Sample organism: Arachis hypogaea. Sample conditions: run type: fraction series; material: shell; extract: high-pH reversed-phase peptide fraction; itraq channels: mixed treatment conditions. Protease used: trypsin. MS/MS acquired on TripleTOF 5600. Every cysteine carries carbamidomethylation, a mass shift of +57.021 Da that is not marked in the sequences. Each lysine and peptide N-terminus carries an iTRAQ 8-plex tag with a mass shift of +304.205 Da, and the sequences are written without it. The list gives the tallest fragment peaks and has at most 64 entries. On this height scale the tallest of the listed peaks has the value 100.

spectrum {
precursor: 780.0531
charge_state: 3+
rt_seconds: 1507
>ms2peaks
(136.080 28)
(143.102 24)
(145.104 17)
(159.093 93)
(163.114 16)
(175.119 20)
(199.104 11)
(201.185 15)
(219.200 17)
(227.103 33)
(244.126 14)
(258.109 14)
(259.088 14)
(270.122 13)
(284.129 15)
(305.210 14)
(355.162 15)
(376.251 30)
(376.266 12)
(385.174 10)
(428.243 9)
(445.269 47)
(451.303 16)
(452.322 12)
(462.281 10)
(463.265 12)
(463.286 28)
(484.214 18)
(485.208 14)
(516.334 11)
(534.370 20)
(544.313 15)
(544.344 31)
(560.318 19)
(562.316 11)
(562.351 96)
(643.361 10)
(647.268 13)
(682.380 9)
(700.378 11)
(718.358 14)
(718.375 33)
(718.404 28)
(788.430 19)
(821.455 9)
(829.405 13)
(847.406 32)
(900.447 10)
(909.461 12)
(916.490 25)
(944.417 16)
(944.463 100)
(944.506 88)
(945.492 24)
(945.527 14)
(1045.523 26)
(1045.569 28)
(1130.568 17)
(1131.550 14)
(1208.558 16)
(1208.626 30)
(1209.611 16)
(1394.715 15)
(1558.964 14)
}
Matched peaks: [(159.093, "Imm-W"), (175.119, "y1"), (227.103, "internal-PE"), (258.109, "internal-EQ"), (355.162, "internal-PEQ"), (376.251, "b1"), (385.174, "internal-PEGT"), (445.269, "b2-H2O"), (463.286, "b2"), (544.344, "b3-H2O"), (560.318, "y5"), (562.351, "b3"), (643.361, "y6-H2O"), (647.268, "internal-PEQEY"), (700.378, "y7-H2O"), (718.375, "y7"), (788.430, "b5"), (829.405, "y8-H2O"), (916.490, "b6"), (944.463, "y9"), (1130.568, "y10"), (1208.626, "b8"), (1394.715, "b9")]
Suggested sequence: ASVPEQEYWPEGTASQVR (confidence 0.99)
PTMs: only the fixed ones
Formula: C96[13C]7H156N27[15N]O34
Calculated mass: 2337.1544 Da
Precursor error: -7.2 ppm
Bond coverage: 10 of 17